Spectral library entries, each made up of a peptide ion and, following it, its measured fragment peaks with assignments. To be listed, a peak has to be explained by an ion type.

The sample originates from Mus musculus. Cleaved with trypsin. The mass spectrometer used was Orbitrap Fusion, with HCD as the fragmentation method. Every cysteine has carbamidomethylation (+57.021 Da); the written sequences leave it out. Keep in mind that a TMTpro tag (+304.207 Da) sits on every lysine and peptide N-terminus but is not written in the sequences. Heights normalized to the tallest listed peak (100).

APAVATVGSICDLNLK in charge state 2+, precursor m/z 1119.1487
305.216 21 whole tag
348.259 26 a1
376.253 100 b1
451.321 30 y1
544.344 25 b3
564.404 15 y2
615.417 11 a4
643.411 19 b4
678.449 16 y3
714.450 21 b5
791.535 18 y4
797.487 9 b6-H2O
815.500 10 b6
896.553 12 b7-H2O
1066.595 18 y6
1323.727 24 y9
Reliability: confident, 99%

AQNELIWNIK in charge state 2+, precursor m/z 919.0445
159.092 21 imm W
305.216 38 whole tag
376.253 59 b1
451.322 84 y1
504.312 23 b2
564.406 38 y2
678.450 29 y3
747.398 43 b4
860.484 72 b5
864.526 47 y4
973.568 100 b6
977.613 35 y5
Reliability: confident, 99%

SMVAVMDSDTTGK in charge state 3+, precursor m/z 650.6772
104.053 12 imm M
203.067 6 internal-DS
231.117 3 internal-MV
247.076 9 internal-MD
305.217 7 whole tag
334.109 3 internal-MDS
346.145 3 internal-VMD
392.249 10 b1
449.137 3 internal-MDSD
451.324 20 y1
508.345 55 y2
523.291 27 b2
594.363 7 a3
609.394 27 y3
622.360 53 b3
693.397 100 b4
710.441 12 y4
764.471 6 a5
792.467 52 b5
825.468 6 y5
912.500 5 y6
923.508 6 b6
1027.527 3 y7
1038.533 9 b7
Reliability: confident, 99%

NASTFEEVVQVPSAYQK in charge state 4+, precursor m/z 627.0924
101.071 10 imm Q
102.055 12 imm E
120.081 74 imm F
136.076 46 imm Y
228.135 25 internal-VQ
238.119 14 internal-PSA-H2O
256.129 14 internal-PSA
259.093 13 internal-EE
277.119 18 internal-FE
305.216 11 whole tag
327.204 13 internal-VVQ
419.259 13 b1
451.322 100 y1
490.297 10 b2
499.288 24 y6²⁺
559.318 11 b3-H2O
562.355 21 y2-NH3
577.328 18 b3
579.382 38 y2
660.367 37 b4-H2O
678.378 63 b4
742.446 20 y3
807.437 10 b5-H2O
813.482 13 y4
825.444 24 b5
954.488 20 b6
997.567 47 y6
1083.532 46 b7
Reliability: confident, 99%